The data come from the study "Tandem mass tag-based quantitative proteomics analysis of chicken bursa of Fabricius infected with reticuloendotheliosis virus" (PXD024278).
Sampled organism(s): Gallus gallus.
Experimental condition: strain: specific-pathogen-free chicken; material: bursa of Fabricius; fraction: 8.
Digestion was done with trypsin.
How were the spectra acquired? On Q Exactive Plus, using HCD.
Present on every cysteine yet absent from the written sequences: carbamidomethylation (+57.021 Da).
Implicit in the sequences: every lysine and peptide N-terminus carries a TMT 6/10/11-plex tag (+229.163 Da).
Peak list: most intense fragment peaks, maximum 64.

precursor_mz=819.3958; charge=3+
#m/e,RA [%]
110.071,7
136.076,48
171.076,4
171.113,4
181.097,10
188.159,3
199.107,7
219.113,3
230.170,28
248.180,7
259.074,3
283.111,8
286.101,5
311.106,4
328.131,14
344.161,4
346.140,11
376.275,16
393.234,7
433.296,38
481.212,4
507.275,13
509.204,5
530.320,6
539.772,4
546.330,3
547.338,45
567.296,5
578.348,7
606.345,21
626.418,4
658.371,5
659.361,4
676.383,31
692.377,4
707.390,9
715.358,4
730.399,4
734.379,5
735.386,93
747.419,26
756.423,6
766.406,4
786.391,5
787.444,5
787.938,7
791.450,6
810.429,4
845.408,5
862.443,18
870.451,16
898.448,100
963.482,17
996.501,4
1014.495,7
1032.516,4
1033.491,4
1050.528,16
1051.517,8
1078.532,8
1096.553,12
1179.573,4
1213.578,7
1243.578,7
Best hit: YNVEYPTM[Oxidation]YSTDAENGK
Reliability: 99%
Molecular formula: C102[13C]8H164N22[15N]2O37S
Monoisotopic mass: 2455.1619 Da
Precursor mass error: +1.5 ppm
Intensity explained: 84%
Bonds covered: 15 of 16
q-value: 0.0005
Taxon: Gallus gallus
What each peak is:
898.448 b5
735.386 b4
136.076 imm. Y
547.338 y3
433.296 y2
676.383 y4
230.170 intact tag
747.419 y5
606.345 b3
862.443 y6
963.482 y7
1050.528 y8
376.275 y1
870.451 a5
328.131 internal PTM[Oxidation]-H2O
507.275 b2
1096.553 b7
346.140 internal PTM[Oxidation]
181.097 internal PT-H2O
707.390 a4
1078.532 b7-H2O
283.111 internal M[Oxidation]Y-CO
1243.578 b8
1213.578 y9
393.234 b1
199.107 internal PT
578.348 a3
530.320 y3-NH3
509.204 internal YPTM[Oxidation]
845.408 y6-NH3
658.371 y4-H2O
1033.491 y8-NH3
1032.516 y8-H2O
659.361 y4-NH3
730.399 y5-NH3
311.106 internal M[Oxidation]Y
171.113 internal PT-CO